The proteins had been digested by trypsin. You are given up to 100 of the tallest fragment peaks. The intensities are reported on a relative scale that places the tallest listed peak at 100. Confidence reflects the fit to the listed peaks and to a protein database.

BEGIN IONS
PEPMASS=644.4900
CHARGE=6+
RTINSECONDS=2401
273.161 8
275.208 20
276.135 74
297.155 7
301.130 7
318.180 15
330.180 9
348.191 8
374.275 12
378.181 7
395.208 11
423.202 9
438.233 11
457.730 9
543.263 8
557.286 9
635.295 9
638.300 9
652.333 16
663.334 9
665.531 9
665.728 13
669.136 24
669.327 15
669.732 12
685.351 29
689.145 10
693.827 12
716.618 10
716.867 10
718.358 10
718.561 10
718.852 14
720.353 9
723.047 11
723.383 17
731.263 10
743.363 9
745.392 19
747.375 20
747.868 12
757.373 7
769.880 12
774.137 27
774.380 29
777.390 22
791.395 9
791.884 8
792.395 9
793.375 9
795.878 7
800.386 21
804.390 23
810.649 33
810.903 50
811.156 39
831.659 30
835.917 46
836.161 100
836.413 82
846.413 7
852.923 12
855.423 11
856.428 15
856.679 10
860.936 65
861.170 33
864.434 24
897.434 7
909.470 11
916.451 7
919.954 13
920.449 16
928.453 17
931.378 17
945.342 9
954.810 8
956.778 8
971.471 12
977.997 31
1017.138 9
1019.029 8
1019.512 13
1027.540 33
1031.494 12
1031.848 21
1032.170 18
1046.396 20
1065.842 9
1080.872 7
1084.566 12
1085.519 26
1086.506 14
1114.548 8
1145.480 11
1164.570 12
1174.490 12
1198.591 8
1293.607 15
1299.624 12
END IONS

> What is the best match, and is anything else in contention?
GFAFVTFDDHDTVDKIVVQKYHTINGHNC[Carbamidomethyl]EVKK, probability 99%

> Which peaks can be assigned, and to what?
y2 = 275.21; y3 = 374.28; y6 = 777.39; y7²⁺ = 457.73; y8 = 971.47; y9 = 1085.52; y9²⁺ = 543.26; y10 = 1198.59; y11 = 1299.62; y12²⁺ = 718.85; y13²⁺ = 800.39; y14²⁺ = 864.43; y15²⁺ = 928.45; y16²⁺ = 978.00; y16³⁺ = 652.33; y17²⁺ = 1027.54; y17³⁺ = 685.35; y18³⁺ = 723.05; y24³⁺ = 954.81; y26³⁺ = 1031.49; b3 = 276.14; b4 = 423.20; y7-NH3 = 897.43; y13-H2O²⁺ = 791.40; y13-NH3²⁺ = 791.88; y14-H2O²⁺ = 855.42; y15-NH3²⁺ = 919.95; y17-NH3²⁺ = 1019.03; a4 = 395.21; internal-AFV = 318.18; internal-FVT-H2O = 330.18; internal-FVT = 348.19; y18³⁺ M+1 = 723.38; y15-NH3²⁺ M+1 = 920.45

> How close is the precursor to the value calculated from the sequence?
Computed m/z 644.4897, giving +0.5 ppm error.